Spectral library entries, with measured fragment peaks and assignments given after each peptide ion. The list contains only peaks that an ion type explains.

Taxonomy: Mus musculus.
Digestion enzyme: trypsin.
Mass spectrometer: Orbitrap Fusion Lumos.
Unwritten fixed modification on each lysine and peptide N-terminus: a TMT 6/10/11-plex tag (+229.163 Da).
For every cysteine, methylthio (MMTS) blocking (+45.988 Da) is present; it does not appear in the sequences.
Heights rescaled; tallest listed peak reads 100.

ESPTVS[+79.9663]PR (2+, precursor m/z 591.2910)
175.12 3 y1
230.17 2 tag ion
272.17 10 y2
331.22 2 a1
359.21 2 b1
446.24 3 b2
542.30 100 prec-H3PO4 2+
626.33 3 b4-H2O
638.36 1 y6-H3PO4
644.34 3 b4
743.41 1 b5
812.43 8 b6-H3PO4
Reliability: confident, 98%